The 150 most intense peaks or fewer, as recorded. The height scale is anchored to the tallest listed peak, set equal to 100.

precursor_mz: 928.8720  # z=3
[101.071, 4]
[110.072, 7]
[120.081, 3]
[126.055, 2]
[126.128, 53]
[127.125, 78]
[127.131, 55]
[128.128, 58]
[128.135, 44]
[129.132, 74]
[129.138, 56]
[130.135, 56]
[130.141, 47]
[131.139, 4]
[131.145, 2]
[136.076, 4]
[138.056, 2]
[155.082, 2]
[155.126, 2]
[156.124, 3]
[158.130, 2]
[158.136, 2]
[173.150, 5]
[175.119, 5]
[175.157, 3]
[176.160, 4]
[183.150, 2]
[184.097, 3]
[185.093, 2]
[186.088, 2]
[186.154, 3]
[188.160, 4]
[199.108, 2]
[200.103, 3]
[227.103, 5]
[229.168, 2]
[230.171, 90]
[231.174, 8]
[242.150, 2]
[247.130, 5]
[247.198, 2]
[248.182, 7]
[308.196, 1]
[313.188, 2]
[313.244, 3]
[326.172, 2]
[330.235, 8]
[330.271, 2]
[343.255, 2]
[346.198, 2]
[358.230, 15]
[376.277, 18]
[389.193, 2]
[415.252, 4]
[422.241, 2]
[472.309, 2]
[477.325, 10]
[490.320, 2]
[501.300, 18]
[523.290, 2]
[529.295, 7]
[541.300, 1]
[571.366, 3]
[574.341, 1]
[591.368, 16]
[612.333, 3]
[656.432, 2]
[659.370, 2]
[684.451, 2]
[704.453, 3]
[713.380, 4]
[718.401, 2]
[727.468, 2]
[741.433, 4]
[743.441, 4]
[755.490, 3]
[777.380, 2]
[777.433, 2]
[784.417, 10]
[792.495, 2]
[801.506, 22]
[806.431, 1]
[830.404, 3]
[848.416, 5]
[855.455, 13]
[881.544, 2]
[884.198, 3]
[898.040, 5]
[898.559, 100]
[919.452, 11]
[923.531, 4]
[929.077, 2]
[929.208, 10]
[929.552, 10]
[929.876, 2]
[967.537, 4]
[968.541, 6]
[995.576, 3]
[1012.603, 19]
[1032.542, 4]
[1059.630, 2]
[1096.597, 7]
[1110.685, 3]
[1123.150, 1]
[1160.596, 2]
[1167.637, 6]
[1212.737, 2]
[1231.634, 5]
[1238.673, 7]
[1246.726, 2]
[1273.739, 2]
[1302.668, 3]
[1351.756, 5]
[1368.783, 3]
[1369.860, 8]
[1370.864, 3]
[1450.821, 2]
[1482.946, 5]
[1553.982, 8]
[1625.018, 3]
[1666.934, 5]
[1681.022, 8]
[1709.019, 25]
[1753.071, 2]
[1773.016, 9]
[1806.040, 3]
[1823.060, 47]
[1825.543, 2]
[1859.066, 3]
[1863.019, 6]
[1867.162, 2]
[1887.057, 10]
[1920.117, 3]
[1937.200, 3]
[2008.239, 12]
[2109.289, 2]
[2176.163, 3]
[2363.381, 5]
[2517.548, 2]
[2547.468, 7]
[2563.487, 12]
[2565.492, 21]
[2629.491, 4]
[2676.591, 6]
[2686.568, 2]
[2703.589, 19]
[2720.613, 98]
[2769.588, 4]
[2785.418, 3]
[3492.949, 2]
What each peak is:
- 376.277: y1+ +K(tmt)
- 477.325: y2+ +T
- 591.368: y3+ +N
- 704.453: y4+ +I
- 801.506: y5+ +P
- 898.559: y6+ +P
- 1012.603: y7+ +N
- 1369.860: y8+ +K(tmt)
- 1482.946: y9+ +L
- 1553.982: y10+ +A
- 1625.018: y11+ +A
- 1753.071: y12+ +Q
- 1937.200: y14+ +AL
- 2008.239: y15+ +A
- 2109.289: y16+ +T
- 358.230: b1+ +(tmt)-Q
- 415.252: b2+ +G
- 529.295: b3+ +N
- 777.380: b5+ +M(ox)T
- 848.416: b6+ +A
- 919.452: b7+ +A
- 1032.542: b8+ +L
- 1160.596: b9+ +Q
- 1231.634: b10+ +A
- 1302.668: b11+ +A
- 1773.016: b13+ +LK(tmt)
- 1887.057: b14+ +N
- 574.341: y3-NH3+
- 995.576: y7-NH3+
- 2363.381: y19-CH4SO+
- 612.333: b4-CH4SO+
- 713.380: b5-CH4SO+
- 784.417: b6-CH4SO+
- 830.404: b6-H2O+
- 855.455: b7-CH4SO+
- 968.541: b8-CH4SO+
- 1096.597: b9-CH4SO+
- 1167.637: b10-CH4SO+
- 1238.673: b11-CH4SO+
- 1351.756: b12-CH4SO+
- 1709.019: b13-CH4SO+
- 1823.060: b14-CH4SO+
- 1920.117: b15-CH4SO+
- 330.235: a1+
- 501.300: a3+
- 1859.066: a14+
- 308.196: PPI internal
- 313.188: ALQ internal
- 422.241: NPPI internal
- 523.290: PPINT internal
- 656.432: ALK(tmt)N internal
- 101.071: Q immonium
- 230.171: whole tag
- 126.128: reporter ion
- 127.125: reporter ion
- 127.131: reporter ion
- 128.128: reporter ion
- 128.135: reporter ion
- 129.132: reporter ion
- 129.138: reporter ion
- 130.135: reporter ion
- 130.141: reporter ion
- 131.139: reporter ion
- 131.145: reporter ion
- 231.174: whole tag isotope
- 1370.864: y8+ isotope
Peptide call: (tmt)-QGNM(ox)TAALQAALK(tmt)NPPINTK(tmt)
Reliability: 0.99
Mods: a TMT 6/10/11-plex tag on the N-terminus, oxidation on M4, a TMT 6/10/11-plex tag on K13 and a TMT 6/10/11-plex tag on K20
Formula: C113[13C]12H213N30[15N]3O35S
Error: +0.2 ppm
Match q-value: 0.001
Neutral mass: 2783.594 Da
Stretches of unproven order: none

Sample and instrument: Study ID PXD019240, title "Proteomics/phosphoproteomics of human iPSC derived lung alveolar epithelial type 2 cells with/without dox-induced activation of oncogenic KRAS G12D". This sample is of Homo sapiens origin. Experimental condition: strain: iPSC line with NKX2-1 GFP and SFTPC tdTomato reporters; material: iPSC-derived alveolar epithelial type 2 cells; genotype: doxycycline-inducible KRAS G12D in AAVS1; extract: whole proteome; tmt mix: doxycycline vs vehicle. Enzyme: trypsin. Data acquired on Q Exactive HF-X. Note that fragments of known charge are reported as if singly charged.